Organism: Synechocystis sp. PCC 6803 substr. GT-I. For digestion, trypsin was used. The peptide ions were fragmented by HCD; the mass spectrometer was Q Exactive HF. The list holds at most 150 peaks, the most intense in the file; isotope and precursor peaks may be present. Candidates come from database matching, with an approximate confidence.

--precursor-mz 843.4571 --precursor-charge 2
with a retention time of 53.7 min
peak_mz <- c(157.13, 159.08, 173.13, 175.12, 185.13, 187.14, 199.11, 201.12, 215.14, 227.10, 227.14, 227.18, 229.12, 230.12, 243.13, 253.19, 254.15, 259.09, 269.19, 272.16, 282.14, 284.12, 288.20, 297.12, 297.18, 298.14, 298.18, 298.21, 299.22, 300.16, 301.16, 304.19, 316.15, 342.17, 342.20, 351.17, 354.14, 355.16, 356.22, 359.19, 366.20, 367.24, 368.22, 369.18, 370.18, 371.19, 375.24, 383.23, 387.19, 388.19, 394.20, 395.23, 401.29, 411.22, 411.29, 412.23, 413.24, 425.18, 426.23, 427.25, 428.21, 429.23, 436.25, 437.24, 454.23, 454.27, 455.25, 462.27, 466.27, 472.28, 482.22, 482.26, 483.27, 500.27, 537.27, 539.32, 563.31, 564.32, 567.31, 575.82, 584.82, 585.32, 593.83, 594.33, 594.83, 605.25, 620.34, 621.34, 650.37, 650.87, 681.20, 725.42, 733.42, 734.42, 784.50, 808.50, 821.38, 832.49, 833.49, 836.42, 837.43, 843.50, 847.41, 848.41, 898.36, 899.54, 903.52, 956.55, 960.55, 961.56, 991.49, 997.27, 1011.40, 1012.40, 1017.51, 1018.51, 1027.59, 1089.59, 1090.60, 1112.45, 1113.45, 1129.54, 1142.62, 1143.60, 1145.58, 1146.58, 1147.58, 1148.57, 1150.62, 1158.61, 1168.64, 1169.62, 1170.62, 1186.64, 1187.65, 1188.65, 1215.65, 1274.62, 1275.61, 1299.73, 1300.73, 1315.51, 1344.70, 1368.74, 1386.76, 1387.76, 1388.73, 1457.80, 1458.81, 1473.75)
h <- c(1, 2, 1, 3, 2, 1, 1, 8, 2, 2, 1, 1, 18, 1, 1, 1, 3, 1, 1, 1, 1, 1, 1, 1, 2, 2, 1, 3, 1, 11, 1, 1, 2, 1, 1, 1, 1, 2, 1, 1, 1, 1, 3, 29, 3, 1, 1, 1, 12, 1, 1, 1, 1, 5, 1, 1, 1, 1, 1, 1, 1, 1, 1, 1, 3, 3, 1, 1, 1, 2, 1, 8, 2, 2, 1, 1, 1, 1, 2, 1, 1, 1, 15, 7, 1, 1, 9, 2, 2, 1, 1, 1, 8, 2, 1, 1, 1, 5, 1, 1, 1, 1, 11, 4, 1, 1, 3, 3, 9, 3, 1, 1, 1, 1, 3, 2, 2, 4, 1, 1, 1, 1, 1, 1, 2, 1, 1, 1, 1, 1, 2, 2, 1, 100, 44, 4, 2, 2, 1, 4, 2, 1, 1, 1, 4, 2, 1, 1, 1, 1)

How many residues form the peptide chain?
It has 17 residues.

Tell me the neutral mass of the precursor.
1684.900 Da, found by subtracting 1.00728 from the m/z and multiplying the difference by 2.

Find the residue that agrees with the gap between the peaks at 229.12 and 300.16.
The difference is 71.04, which corresponds to alanine (A), residue mass 71.04.

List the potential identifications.
DLASLPEGAVIGTSSLR, 0.99

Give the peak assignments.
157.13 is int. LA-CO, 159.08 is int. AS, 175.12 is y1, 185.13 is int. LA, 199.11 is int. PE-CO, 201.12 is a2, 227.10 is int. PE, 229.12 is b2, 230.12 is b2 iso1, 272.16 is a3, 282.14 is b3-H2O, 284.12 is int. PEG, 288.20 is y2, 300.16 is b3, 301.16 is b3 iso1, 355.16 is int. PEGA, 359.19 is a4, 369.18 is b4-H2O, 370.18 is b4-H2O iso1, 375.24 is y3, 387.19 is b4, 388.19 is b4 iso1, 454.23 is int. PEGAV, 462.27 is y4, 472.28 is a5, 482.26 is b5-H2O, 483.27 is b5-H2O iso1, 500.27 is b5, 563.31 is y5, 564.32 is y5 iso1, 567.31 is int. PEGAVI, 584.82 is y12-H2O++, 585.32 is y12-H2O++ iso1, 593.83 is y12++, 594.33 is y12++ iso1, 594.83 is y12++ iso2, 620.34 is y6, 621.34 is y6 iso1, 650.37 is y13++, 650.87 is y13++ iso1, 733.42 is y7, 734.42 is y7 iso1, 832.49 is y8, 833.49 is y8 iso1, 836.42 is b9-H2O, 837.43 is b9-H2O iso1, 903.52 is y9, 960.55 is y10, 961.56 is y10 iso1, 1089.59 is y11, 1090.60 is y11 iso1, 1168.64 is y12-H2O, 1169.62 is y12-NH3, 1170.62 is y12-NH3 iso1, 1186.64 is y12, 1187.65 is y12 iso1, 1188.65 is y12 iso2, 1299.73 is y13, 1300.73 is y13 iso1, 1368.74 is y14-H2O, 1386.76 is y14, 1387.76 is y14 iso1, 1457.80 is y15, 1458.81 is y15 iso1
Further peaks fit a co-eluting peptide: TLEEGMAGDNVGLLLR [z=2] - 215.14 is b2, 401.29 is y3, 784.50 is y7, 899.54 is y8, 956.55 is y9, 1027.59 is y10, 1215.65 is y12, 1344.70 is y13, 1473.75 is y14